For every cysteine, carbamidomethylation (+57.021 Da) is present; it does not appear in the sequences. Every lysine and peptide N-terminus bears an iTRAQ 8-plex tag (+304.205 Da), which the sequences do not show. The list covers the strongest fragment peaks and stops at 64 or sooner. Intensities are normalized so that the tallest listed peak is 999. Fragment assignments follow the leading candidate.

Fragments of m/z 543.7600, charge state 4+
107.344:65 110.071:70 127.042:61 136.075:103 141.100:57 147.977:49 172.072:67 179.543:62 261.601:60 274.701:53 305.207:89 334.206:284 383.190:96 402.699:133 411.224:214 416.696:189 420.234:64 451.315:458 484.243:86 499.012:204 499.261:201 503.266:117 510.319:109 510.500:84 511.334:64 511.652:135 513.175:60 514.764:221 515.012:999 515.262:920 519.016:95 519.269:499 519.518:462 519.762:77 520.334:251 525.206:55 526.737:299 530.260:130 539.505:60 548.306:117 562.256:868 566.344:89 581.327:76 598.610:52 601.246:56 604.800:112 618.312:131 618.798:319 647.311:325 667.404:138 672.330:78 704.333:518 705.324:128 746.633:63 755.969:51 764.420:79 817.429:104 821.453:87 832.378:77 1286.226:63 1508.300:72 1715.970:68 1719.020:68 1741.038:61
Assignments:
  451.315 y1
  618.312 y2
  383.190 y3^2+
  420.234 b1
  832.378 b5
  416.696 b5^2+
  526.737 b7^2+
  562.256 b8^2+
  618.798 b9^2+
  647.311 b10^2+
  704.333 b11^2+
  520.334 y2-H3PO4
  667.404 y3-H3PO4
  334.206 y3-H3PO4^2+
  519.269 precursor-H3PO4^4+
  539.505 precursor-NH3^4+
  172.072 int(GN)
  110.071 imm. H
  136.075 imm. Y
  519.518 precursor-H3PO4^4+ M+1
Sequence: DGM[+15.9949]AHYGAIGNFS[+79.9663]K
Confidence: very strong, 99%
Elemental formula: C78[13C]14H143N24[15N]2O30PS; Precursor error: -10.3 ppm; Bond coverage: 9 of 13; Source protein: Sodium/calcium exchanger membrane region domain-containing protein (PHATRDRAFT_bd1680, B7S441); Location: 193-206; Species: Phaeodactylum tricornutum; Residues the ladder does not order: G2-H5, Y6-G7

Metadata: Organism of origin: Phaeodactylum tricornutum. The sample: material: cells. The enzyme used for digestion was trypsin. The mass spectrometer was LTQ Orbitrap Velos.